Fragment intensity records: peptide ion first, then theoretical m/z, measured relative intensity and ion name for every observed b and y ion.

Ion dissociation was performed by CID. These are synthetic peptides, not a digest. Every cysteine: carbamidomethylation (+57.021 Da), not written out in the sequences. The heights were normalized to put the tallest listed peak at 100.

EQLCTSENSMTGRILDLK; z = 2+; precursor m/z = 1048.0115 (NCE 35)
1965.973 = 1 = y17
1948.910 = 4 = b17
1837.915 = 4 = y16
1835.826 = 100 = b16
1724.831 = 5 = y15
1720.799 = 14 = b15
1607.715 = 6 = b14
1564.800 = 12 = y14
1494.631 = 6 = b13
1463.752 = 15 = y13
1376.720 = 9 = y12
1338.530 = 2 = b12
1281.509 = 3 = b11
1247.678 = 20 = y11
1180.461 = 2 = b10
1133.635 = 13 = y10
1049.420 = 1 = b9
983.490 = 26 = y17²⁺
974.959 = 21 = b17²⁺
962.388 = 7 = b8
919.461 = 26 = y16²⁺
918.417 = 22 = b16²⁺
915.562 = 19 = y8
862.919 = 10 = y15²⁺
860.903 = 4 = b15²⁺
848.345 = 3 = b7
814.515 = 12 = y7
804.361 = 3 = b14²⁺
782.904 = 3 = y14²⁺
757.493 = 3 = y6
747.819 = 3 = b13²⁺
732.380 = 3 = y13²⁺
719.303 = 3 = b6
632.271 = 2 = b5
624.342 = 1 = y11²⁺
601.392 = 4 = y5
567.321 = 1 = y10²⁺
531.223 = 2 = b4
488.308 = 4 = y4
375.224 = 5 = y3
371.193 = 1 = b3

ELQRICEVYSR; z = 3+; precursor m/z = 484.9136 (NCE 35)
1028.519 = 1 = b8
813.356 = 40 = y6
800.408 = 1 = b6
662.346 = 1 = y10²⁺
653.325 = 68 = y5
640.378 = 1 = b5
605.803 = 20 = y9²⁺
596.295 = 1 = b9²⁺
541.774 = 73 = y8²⁺
527.294 = 1 = b4
524.283 = 35 = y4
514.763 = 7 = b8²⁺
465.229 = 4 = b7²⁺
463.724 = 15 = y7²⁺
425.214 = 100 = y3
407.182 = 12 = y6²⁺
400.708 = 4 = b6²⁺
371.193 = 6 = b3
327.166 = 12 = y5²⁺
262.151 = 38 = y2
243.134 = 4 = b2
213.111 = 3 = y3²⁺
175.119 = 4 = y1

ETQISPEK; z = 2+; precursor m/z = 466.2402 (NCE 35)
802.430 = 18 = y7
785.368 = 18 = b7
701.383 = 16 = y6
656.325 = 10 = b6
573.324 = 16 = y5
559.272 = 3 = b5
472.240 = 1 = b4
460.240 = 100 = y4
401.719 = 8 = y7²⁺
373.208 = 27 = y3
359.156 = 7 = b3
351.195 = 6 = y6²⁺
287.166 = 2 = y5²⁺
276.155 = 6 = y2
231.098 = 4 = b2
147.113 = 8 = y1